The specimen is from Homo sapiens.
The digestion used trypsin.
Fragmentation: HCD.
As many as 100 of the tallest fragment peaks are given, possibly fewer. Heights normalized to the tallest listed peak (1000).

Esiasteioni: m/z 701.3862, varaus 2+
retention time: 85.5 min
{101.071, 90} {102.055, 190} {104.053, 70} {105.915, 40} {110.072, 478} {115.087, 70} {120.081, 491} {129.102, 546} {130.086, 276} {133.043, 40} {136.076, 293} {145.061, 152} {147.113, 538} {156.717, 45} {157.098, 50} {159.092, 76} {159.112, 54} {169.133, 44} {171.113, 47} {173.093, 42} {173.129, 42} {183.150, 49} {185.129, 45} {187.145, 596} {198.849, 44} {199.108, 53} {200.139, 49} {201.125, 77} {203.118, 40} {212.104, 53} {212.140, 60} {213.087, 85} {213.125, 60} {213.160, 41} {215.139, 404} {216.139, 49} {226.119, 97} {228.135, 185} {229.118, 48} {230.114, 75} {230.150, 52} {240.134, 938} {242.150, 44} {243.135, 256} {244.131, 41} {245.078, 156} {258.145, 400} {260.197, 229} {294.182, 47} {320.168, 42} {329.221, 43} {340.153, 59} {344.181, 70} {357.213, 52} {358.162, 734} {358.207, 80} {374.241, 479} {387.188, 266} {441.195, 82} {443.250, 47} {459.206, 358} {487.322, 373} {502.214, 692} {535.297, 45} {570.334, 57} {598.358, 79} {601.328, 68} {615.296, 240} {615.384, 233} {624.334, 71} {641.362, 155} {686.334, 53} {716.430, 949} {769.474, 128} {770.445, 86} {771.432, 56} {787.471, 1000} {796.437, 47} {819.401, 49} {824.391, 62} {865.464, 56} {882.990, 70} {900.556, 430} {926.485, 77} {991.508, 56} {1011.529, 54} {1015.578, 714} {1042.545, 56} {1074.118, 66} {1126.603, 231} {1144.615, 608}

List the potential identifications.
1. [+43.0058]-TIEDLATQLNLK (99%)

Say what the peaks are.
101.071 immonium Q | 102.055 immonium E | 129.102 y1-H2O | 130.086 y1-NH3 | 145.061 b1 | 147.113 y1 | 173.093 int(AT) | 185.129 int(LA) | 200.139 int(LN-CO) | 201.125 int(DL-CO) | 212.104 int(TQ-H2O) | 215.139 int(IE-CO) | 228.135 int(LN) | 229.118 int(DL) | 230.114 int(TQ) | 230.150 a2 | 240.134 b2-H2O | 242.150 int(QL) | 243.135 int(IE) | 245.078 int(ED) | 258.145 b2 | 260.197 y2 | 357.213 y3-NH3 | 358.162 int(IED) | 374.241 y3 | 387.188 b3 | 487.322 y4 | 502.214 b4 | 598.358 y5-NH3 | 615.296 b5 | 615.384 y5 | 686.334 b6 | 716.430 y6 | 770.445 y7-NH3 | 787.471 y7 | 900.556 y8 | 1015.578 y9 | 1126.603 y10-H2O | 1144.615 y10

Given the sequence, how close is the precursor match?
Using the theoretical m/z of 701.3828, one obtains an error of +4.8 ppm.